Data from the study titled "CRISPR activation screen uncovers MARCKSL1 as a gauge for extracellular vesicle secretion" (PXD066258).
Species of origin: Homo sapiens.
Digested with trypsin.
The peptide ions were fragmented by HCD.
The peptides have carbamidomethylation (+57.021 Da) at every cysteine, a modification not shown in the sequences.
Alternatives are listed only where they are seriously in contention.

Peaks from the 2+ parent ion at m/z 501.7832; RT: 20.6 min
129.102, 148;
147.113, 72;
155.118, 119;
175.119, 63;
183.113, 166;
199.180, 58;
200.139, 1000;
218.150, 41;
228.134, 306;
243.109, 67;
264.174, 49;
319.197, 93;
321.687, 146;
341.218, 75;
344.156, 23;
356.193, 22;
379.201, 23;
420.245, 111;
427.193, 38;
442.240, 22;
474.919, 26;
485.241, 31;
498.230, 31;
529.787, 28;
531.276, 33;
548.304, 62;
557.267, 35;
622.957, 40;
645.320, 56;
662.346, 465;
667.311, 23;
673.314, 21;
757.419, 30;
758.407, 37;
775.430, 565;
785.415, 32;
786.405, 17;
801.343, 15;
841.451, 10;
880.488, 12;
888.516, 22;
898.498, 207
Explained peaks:
- y1+ +K, 147.113
- y2+ +A, 218.150
- y3+ +T, 319.197
- y4+ +T, 420.245
- y5+ +Q, 548.304
- y6+ +N, 662.346
- y7+ +I, 775.430
- y8+ +L, 888.516
- b2+ +NL, 228.134
- b3+ +I, 341.218
- b7+, 785.415
- y1-H2O+, 129.102
- y5-NH3+, 531.276
- y6-NH3+, 645.320
- y7-H2O+, 757.419
- y7-NH3+, 758.407
- a2+, 200.139
- internal-NQ, 243.109
- internal-NQT, 344.156
- internal-INQ, 356.193
Top candidate: NLINQTTAK (confident)
PTMs: none
Calculated mass: 1001.5506 Da
Precursor mass error: +1.3 ppm
Bond coverage: 8 of 8
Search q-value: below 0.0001